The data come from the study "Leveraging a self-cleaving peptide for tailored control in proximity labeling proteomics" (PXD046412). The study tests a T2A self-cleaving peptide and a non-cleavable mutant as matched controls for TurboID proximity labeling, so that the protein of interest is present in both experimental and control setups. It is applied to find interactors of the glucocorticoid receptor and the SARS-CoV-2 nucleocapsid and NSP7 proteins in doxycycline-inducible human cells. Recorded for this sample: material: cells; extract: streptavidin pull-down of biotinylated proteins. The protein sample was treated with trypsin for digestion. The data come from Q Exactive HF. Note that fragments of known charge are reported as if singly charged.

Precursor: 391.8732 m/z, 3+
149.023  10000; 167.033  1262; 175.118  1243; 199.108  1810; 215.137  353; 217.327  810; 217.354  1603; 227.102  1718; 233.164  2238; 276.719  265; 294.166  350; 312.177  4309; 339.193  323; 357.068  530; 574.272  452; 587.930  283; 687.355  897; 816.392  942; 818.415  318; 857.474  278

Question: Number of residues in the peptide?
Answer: The peptide is 9 residues long.

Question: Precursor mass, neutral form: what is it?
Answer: By the relation M = (m/z − 1.00728) × 3, M is 1172.598 Da.

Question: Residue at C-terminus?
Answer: The residue is arginine (R).

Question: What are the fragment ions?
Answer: y1 +R at 175.118; y2 +H at 312.177; y4 +FD at 574.272; y5 +L at 687.355; y6 +E at 816.392; y2-H2O at 294.166; a2 at 233.164

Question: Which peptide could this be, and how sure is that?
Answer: LFPELFDHR
Probability: 99%